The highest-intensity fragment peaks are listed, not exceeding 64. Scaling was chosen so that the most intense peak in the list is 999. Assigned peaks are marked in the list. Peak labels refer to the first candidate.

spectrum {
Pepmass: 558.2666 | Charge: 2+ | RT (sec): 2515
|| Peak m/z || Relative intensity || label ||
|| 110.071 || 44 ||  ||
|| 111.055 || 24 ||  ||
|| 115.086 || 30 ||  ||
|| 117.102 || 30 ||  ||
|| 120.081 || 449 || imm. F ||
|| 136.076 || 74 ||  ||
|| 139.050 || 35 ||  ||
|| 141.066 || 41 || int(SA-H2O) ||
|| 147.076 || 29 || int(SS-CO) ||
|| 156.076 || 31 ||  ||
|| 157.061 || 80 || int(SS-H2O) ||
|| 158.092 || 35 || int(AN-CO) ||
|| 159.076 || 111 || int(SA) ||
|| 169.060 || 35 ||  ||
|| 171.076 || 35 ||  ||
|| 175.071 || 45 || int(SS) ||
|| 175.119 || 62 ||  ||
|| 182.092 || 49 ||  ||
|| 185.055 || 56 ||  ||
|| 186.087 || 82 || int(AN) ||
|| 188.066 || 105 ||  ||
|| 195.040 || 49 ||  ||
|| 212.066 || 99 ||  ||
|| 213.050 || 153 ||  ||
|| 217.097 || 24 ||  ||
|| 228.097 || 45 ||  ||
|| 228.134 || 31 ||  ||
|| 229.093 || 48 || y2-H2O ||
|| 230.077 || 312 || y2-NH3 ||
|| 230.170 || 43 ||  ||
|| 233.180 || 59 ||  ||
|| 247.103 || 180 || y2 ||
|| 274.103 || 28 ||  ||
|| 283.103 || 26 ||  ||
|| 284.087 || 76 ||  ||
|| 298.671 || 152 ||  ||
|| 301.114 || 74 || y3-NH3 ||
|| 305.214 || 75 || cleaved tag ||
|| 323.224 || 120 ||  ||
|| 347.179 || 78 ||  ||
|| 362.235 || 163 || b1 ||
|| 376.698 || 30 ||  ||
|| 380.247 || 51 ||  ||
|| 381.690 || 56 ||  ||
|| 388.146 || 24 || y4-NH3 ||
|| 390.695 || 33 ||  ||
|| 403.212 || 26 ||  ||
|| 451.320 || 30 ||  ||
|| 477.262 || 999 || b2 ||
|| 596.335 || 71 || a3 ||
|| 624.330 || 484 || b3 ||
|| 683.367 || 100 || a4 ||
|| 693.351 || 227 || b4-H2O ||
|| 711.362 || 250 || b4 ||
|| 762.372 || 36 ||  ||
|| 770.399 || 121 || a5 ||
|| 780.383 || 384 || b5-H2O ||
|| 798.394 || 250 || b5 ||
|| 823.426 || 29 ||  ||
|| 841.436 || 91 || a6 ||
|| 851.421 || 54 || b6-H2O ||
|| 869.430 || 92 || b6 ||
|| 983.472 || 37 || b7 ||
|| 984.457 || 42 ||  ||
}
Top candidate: (+304.21)-GDFSSANN
ID confidence: secure
Next best: none close
PTMs: a TMTpro tag on the N-terminus | Theoretical neutral mass: 1114.5216 Da | Share of listed intensity explained: 72% | Protein match: Fibrinogen alpha chain (FGA, P02671) | Position in protein: 115-122 | Organism: Homo sapiens | Precursor neutral mass: 1114.519 Da | Termini: one end was not made by the enzyme

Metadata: This sample is of Homo sapiens origin. Enzyme used for proteolysis: trypsin. MS2 spectra: HCD, acquired on Orbitrap Exploris 480.